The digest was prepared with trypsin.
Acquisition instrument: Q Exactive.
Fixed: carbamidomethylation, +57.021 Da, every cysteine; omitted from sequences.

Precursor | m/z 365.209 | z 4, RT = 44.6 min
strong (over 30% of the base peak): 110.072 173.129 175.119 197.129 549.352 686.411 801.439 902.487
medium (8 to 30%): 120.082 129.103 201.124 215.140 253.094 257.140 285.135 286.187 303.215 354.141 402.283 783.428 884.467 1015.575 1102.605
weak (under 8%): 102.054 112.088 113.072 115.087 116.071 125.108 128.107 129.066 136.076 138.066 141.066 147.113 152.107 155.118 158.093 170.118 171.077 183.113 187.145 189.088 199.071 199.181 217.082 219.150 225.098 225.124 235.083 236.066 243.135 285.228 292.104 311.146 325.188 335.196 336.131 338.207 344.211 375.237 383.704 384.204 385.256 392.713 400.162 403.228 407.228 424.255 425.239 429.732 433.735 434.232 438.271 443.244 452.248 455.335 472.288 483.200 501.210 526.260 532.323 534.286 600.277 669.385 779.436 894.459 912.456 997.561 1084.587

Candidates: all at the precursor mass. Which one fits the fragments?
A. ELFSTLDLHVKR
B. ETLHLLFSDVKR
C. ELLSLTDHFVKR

Answer: C

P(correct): 99%
Labelled peaks: {"102.054": "a1+", "110.072": "immonium H", "112.088": "immonium R-NH3", "120.082": "immonium F", "158.093": "y1-NH3+", "173.129": "int LS-CO", "175.119": "y1+", "183.113": "int LS-H2O", "189.088": "int TD-CO", "199.071": "int TD-H2O", "201.124": "int LS", "215.140": "a2+", "217.082": "int TD", "225.098": "int DH-CO", "225.124": "b2-H2O+", "243.135": "b2+", "253.094": "int DH", "257.140": "int HF-CO", "285.135": "int HF", "286.187": "y2-NH3+", "303.215": "y2+", "335.196": "y5-NH3++", "336.131": "int TDH-H2O", "338.207": "b3-H2O+", "354.141": "int TDH", "384.204": "int HFV", "385.256": "y3-NH3+", "392.713": "y6-NH3++", "400.162": "int DHF", "402.283": "y3+", "425.239": "b4-H2O+", "501.210": "int TDHF", "532.323": "y4-NH3+", "549.352": "y4+", "669.385": "y5-NH3+", "686.411": "y5+", "783.428": "y6-H2O+", "801.439": "y6+", "902.487": "y7+", "997.561": "y8-H2O+", "1015.575": "y8+", "1084.587": "y9-H2O+", "1102.605": "y9+"}